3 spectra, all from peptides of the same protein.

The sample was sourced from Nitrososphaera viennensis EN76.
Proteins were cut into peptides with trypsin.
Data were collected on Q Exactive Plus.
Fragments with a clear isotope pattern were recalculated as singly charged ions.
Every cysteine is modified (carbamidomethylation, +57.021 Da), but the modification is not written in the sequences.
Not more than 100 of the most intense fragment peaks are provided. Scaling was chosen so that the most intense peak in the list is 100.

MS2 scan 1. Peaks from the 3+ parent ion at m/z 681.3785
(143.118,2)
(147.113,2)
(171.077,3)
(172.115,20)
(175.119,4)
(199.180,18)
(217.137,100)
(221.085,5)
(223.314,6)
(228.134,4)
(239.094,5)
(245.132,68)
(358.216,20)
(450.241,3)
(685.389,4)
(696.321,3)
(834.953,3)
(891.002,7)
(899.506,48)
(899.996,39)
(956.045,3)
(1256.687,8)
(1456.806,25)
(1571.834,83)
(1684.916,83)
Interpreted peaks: y1 (175.119); y4 (450.241); y11 (1256.687); y12++ (685.389); y13 (1456.806); y14 (1571.834); y15 (1684.916); y16++ (899.506); y17++ (956.045); b2 (245.132); b3 (358.216); a2 (217.137)
Matches:
- MIIIDSIISLHRAEFAGR (0.99)

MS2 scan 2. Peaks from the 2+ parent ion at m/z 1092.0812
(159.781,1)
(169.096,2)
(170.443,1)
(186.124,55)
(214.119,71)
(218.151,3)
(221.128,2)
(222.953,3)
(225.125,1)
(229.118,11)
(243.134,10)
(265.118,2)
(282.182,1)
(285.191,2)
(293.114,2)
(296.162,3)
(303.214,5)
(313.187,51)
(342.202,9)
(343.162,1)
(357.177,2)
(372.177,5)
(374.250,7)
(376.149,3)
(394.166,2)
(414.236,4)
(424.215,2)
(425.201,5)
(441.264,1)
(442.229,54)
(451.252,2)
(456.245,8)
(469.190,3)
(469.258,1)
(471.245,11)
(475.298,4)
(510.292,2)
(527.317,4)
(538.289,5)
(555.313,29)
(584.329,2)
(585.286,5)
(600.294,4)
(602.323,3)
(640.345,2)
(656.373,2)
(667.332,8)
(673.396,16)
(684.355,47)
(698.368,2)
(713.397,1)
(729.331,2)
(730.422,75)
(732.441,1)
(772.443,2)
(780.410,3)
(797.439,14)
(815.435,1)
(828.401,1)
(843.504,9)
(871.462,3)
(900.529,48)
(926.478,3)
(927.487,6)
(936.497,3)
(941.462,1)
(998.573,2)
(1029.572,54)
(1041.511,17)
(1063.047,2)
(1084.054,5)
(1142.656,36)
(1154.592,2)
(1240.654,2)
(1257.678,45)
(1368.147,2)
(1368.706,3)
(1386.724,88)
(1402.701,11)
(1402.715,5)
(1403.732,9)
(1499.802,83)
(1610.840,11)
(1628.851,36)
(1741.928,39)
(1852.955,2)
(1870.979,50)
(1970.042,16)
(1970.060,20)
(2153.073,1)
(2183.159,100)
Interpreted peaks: y2 (303.214); y3 (374.250); y4 (475.298); y6 (673.396); y7 (730.422); y8 (843.504); y9 (900.529); y10 (1029.572); y11 (1142.656); y12 (1257.678); y13 (1386.724); y14 (1499.802); y15 (1628.851); y16 (1741.928); y16++ (871.462); y17 (1870.979); y18 (1970.042); b2 (214.119); b3 (313.187); b4 (442.229); b5 (555.313); b6 (684.355); b7 (797.439); b8 (926.478); b9 (1041.511); b10 (1154.592); y6-NH3 (656.373); y7-NH3 (713.397); y12-NH3 (1240.654); y13-H2O (1368.706); y15-H2O (1610.840); y17-H2O (1852.955); y17-NH3++ (927.487); b3-NH3 (296.162); b4-H2O (424.215); b4-NH3 (425.201); b5-NH3 (538.289); b6-NH3 (667.332); b7-NH3 (780.410); a2 (186.124); a3 (285.191); a4 (414.236); a5 (527.317); precursor (2183.159); EL-H2O internal (225.125); VE internal (229.118); EL internal (243.134); VEL internal (342.202); EGIG internal (357.177); ELE internal (372.177); VELE internal (471.245)
Matches:
- NVVELEIEDIEGIGPTTARK (0.99)

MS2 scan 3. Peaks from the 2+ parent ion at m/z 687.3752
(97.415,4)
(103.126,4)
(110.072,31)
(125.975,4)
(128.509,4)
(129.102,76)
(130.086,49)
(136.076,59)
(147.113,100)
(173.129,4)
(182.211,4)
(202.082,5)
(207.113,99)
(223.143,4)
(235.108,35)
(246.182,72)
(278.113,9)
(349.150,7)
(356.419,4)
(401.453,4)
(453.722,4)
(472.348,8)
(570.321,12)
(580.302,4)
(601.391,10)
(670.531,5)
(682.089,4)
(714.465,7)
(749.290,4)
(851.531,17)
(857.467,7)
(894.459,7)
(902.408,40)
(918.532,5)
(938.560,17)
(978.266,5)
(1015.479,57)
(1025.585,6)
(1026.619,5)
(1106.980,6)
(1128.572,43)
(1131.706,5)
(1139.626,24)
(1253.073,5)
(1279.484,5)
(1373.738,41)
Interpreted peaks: y1 (147.113); y2 (246.182); y4 (472.348); y5 (601.391); y6 (714.465); y7 (851.531); y8 (938.560); y9 (1025.585); y10 (1139.626); y10++ (570.321); b2 (235.108); b3 (349.150); b8 (902.408); b9 (1015.479); b10 (1128.572); y1-H2O (129.102); y1-NH3 (130.086); a2 (207.113); precursor (1373.738); NS internal (202.082); YN internal (278.113); immonium H (110.072); immonium Y (136.076)
Matches:
- AYNSSHLELIVK (0.99)

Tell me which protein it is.
DNA repair and recombination protein RadA (radA2, A0A060HHA7).

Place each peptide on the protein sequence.
NVVELEIEDIEGIGPTTARK (7-26), AYNSSHLELIVK (186-197), MIIIDSIISLHRAEFAGR (210-227).

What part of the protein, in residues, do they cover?
15% coverage, from 50 of 339 residues.